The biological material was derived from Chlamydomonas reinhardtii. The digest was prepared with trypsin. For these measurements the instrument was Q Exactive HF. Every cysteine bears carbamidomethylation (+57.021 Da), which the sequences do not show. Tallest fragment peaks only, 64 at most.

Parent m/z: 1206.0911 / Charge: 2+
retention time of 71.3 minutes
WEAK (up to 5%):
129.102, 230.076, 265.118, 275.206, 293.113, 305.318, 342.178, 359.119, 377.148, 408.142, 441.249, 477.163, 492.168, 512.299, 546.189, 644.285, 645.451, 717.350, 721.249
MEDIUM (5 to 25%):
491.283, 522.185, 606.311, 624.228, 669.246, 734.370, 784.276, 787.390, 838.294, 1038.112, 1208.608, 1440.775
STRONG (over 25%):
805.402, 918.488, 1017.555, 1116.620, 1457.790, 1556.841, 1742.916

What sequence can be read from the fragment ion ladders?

At charge 2+, a precursor m/z of 1206.0911 gives a neutral mass of 2410.168 Da.

Reading from the C-terminal end, the y series starts at water plus a proton (19.018):
y2 275.206: +256.188 = perhaps K + K
y4 491.283: +216.077 = possibly D + T, or E + S (order not shown)
y5 606.311: +115.028 = D
y6 734.370: +128.059 = Q
y7 805.402: +71.032 = A
y8 918.488: +113.086 = L/I
y9 1017.555: +99.067 = V
y10 1116.620: +99.065 = V
y(n) 1457.790: +341.170 = residues left unassigned
y(n) 1556.841: +99.051 = V
y(n) 1742.916: +186.075 = possibly W, or A + D, or E + G (order not shown)
Delta mass, final y ion to intact peptide (MH+): 668.26 = residues left unassigned

b ladder, starting at 1.007 for a proton, read from the N-terminus:
b2 293.113: +292.106 = possibly E + Y (order not shown)
b3 408.142: +115.029 = D
b4 522.185: +114.043 = N
b5 669.246: +147.061 = F
b6 784.276: +115.030 = D

Across the two ladders, b 784.276 to the complement of y 1556.841: 71.07 = A

The steps fix (292.106 Da)DNFDAV(341.170 Da)VVLAQD(216.077 Da)(256.188 Da), where a mass stands for residues that they leave open. Leu and Ile weigh the same, so both are written L.

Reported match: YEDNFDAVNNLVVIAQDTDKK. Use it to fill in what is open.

YE accounts for the 292.106 gap (calc. 292.106).
NNL accounts for the 341.170 gap (calc. 341.170).
TD accounts for the 216.077 gap (calc. 216.075).
KK accounts for the 256.188 gap (calc. 256.190).
Peptide mass: 2410.165 Da (calculated).

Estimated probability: 99%
Fragment annotation: {"y2": 275.206, "y4": 491.283, "y5": 606.311, "y6": 734.370, "y7": 805.402, "y8": 918.488, "y9": 1017.555, "y10": 1116.620, "y13": 1457.790, "y14": 1556.841, "y16": 1742.916, "b2": 293.113, "b3": 408.142, "b4": 522.185, "b5": 669.246, "b6": 784.276, "y1-H2O": 129.102, "y6-NH3": 717.350, "y7-H2O": 787.390, "y13-NH3": 1440.775, "b7-NH3": 838.294, "a2": 265.118, "int(DN)": 230.076, "int(NNL)": 342.178, "int(EDN)": 359.119, "int(DNF)": 377.148, "int(DNFD)": 492.168}